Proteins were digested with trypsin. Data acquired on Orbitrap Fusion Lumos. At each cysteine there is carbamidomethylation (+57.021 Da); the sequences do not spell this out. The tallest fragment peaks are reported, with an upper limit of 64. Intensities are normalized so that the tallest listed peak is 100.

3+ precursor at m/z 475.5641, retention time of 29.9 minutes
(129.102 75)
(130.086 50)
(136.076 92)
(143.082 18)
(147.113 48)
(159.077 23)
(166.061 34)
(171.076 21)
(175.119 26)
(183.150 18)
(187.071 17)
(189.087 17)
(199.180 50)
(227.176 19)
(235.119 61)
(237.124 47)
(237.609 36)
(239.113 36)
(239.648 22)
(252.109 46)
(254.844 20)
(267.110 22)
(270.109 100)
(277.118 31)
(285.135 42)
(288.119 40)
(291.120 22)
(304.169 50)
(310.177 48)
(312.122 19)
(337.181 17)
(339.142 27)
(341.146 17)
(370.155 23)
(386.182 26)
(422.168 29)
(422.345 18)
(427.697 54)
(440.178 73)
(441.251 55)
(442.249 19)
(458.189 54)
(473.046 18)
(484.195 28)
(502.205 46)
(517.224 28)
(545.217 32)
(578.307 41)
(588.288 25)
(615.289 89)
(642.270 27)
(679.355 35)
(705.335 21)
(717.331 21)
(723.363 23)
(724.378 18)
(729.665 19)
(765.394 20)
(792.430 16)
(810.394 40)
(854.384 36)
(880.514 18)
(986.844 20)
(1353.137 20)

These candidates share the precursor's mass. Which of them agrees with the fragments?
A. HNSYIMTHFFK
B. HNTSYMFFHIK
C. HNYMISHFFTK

Selected: A, HNSYIMTHFFK.

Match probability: 99%
Peak labels: 129.102 y1-H2O, 130.086 y1-NH3, 136.076 immonium Y, 147.113 y1, 252.109 b2, 339.142 b3, 370.155 int. MTH, 386.182 int. THF, 441.251 y3, 484.195 b4-H2O, 502.205 b4, 517.224 int. MTHF, 578.307 y4, 615.289 b5, 679.355 y5, 810.394 y6